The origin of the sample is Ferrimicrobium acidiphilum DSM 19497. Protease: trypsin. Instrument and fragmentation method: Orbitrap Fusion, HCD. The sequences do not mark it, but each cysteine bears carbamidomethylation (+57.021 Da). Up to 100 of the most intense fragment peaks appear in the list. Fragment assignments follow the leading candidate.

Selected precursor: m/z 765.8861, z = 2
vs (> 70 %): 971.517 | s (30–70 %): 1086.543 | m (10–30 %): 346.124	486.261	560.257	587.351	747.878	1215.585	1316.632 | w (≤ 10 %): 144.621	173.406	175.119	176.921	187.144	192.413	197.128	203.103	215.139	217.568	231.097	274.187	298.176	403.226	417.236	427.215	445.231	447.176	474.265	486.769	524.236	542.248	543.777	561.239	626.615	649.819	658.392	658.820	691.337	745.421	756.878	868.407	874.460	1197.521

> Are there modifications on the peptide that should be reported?
No reportable modification.

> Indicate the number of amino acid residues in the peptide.
The peptide is 14 residues long.

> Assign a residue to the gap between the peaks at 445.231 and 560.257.
With a residue mass of 115.027, aspartate (D) matches the gap of 115.026.

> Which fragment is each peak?
175.12 (y1), 274.19 (y2), 403.23 (y3), 474.27 (y4), 587.35 (y5), 658.39 (y6), 745.42 (y7), 874.46 (y8), 971.52 (y9), 486.26 (y9^2+), 1086.54 (y10), 543.78 (y10^2+), 1215.59 (y11), 1316.63 (y12), 658.82 (y12^2+), 215.14 (b2), 445.23 (b4), 560.26 (b5), 649.82 (y12-H2O^2+), 197.13 (b2-H2O), 298.18 (b3-H2O), 427.22 (b4-H2O), 542.25 (b5-H2O), 187.14 (a2), 417.24 (a4), 756.88 (precursor-H2O^2+), 203.10 (internal-TT), 231.10 (internal-TE), 346.12 (internal-TED), 447.18 (internal-TTED)

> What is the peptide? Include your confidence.
LTTEDPESALAEVR
Confidence in the match: 99%

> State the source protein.
Carbamoyl phosphate synthase small chain (carA, A0A0D8FTA4), residues 202 to 215.